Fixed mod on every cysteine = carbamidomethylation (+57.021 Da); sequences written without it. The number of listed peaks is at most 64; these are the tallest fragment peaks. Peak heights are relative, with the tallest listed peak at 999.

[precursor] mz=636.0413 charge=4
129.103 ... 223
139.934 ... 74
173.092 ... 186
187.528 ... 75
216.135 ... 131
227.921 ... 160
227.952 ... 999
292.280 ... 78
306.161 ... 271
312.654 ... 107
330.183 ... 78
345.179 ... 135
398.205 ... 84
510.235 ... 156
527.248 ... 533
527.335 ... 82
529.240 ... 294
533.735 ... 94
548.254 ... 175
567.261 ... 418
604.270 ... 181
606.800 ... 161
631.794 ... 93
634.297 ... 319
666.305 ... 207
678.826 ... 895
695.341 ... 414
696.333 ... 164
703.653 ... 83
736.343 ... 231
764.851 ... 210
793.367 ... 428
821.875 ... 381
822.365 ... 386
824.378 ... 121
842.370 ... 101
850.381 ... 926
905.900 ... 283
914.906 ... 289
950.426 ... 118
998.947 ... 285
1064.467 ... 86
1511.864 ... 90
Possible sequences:
  EASKEPAEGGGGDGSHRLGDAQEMR - 99%
Modified residues: none; Chemical formula: C100H161N35O41S; Theoretical neutral mass: 2540.1310 Da; Share of listed intensity explained: 74%; Backbone bonds with an ion: 12 of 24; Source protein: Synaptic vesicle membrane protein VAT-1 homolog-like (VAT1L, A0A0N8ESL4); Taxon: Heterocephalus glaber; Neutral mass: 2540.136 Da
Peak assignments:
y17^2: 850.381
y12^2: 678.826
b5-H2O: 527.248
y15^2: 793.367
y17^3: 567.261
b7-H2O: 695.341
y16^2: 821.875
y5: 634.297
y15^3: 529.240
y18^2: 914.906
y20^2: 998.947
y18-H2O^2: 905.900
y2: 306.161
y13^2: 736.343
y14^2: 764.851
y20^3: 666.305
a2: 173.092
y16^3: 548.254
b7-NH3: 696.333
y10^2: 606.800
y14^3: 510.235
int SKE: 345.179
int SK: 216.135
b8-H2O: 824.378
y19^2: 950.426
b6-H2O^2: 312.654
precursor-NH3^4: 631.794
b4-H2O: 398.205

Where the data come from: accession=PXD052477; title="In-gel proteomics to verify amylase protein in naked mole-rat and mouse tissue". Species listed for the study: Mus musculus and Heterocephalus glaber. The sample: extract: in-gel tryptic digest. The digestion used trypsin. Fragmentation by HCD; spectra measured on Orbitrap Exploris 480.